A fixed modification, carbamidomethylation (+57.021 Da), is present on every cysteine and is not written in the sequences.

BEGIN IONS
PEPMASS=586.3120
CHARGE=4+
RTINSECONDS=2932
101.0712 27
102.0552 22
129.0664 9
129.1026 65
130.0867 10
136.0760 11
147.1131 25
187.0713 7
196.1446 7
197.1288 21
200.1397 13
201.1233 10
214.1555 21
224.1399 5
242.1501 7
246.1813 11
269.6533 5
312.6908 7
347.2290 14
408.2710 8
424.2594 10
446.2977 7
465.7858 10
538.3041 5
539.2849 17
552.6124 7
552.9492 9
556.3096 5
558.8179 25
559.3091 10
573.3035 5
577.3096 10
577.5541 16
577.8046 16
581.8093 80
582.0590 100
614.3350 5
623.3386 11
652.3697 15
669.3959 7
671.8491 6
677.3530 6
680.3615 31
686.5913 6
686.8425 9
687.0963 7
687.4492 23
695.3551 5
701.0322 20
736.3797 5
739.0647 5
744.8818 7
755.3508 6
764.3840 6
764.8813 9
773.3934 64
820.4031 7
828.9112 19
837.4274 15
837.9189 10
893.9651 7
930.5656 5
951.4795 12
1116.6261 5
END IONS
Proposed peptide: QIAKN(+0.98)LQGENEGEDKGAIVTVK, 95%
PTMs: deamidation on N5
Calculated monoisotopic mass: 2341.2125 Da
Error: +2.7 ppm
Bonds covered: 16 of 21
Observed mass: 2341.219 Da
Residues the ladder does not order: Q1-I2, G12-E13, K15-I18
Explained peaks:
precursor-17^4: 582.0590
precursor-18^4: 581.8093
y1-18: 129.1026
y15^2: 773.3934
y13^2: 680.3615
a1: 101.0712
y11^2: 558.8179
y1: 147.1131
imm. E: 102.0552
a2: 214.1555
y20^3: 701.0322
y16-17^2: 828.9112
b5-17: 539.2849
y16^2: 837.4274
b6-17: 652.3697
y3: 347.2290
int. AK: 200.1397
y18^2: 951.4795
y12^2: 623.3386
y2: 246.1813
b4-17: 424.2594
y9^2: 465.7858
y1-17: 130.0867
int. VT: 201.1233
y15-17^2: 764.8813
int. GA: 129.0664
y8^2: 408.2710
y17^2: 893.9651
b2: 242.1501
b6: 669.3959
y4: 446.2977
y14^2: 744.8818
int. GE: 187.0713
y19^3: 677.3530
b14-18^2: 755.3508
y15-18^2: 764.3840
y13-17^2: 671.8491
y11: 1116.6261
b5-18: 538.3041
b5: 556.3096
y9: 930.5656
b2-18: 224.1399
y12-18^2: 614.3350
b5-18^2: 269.6533

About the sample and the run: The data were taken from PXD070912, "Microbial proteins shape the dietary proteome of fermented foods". Bead-beating lysis in 5% SDS, S-Trap digestion with trypsin, 1 µg peptides on 75 cm PepMap C18 nanoLC, 140 min gradient, Orbitrap Exploris 480 DDA top-15. Proteolytic enzyme: trypsin. Spectra from Orbitrap Exploris 480, fragmentation method HCD.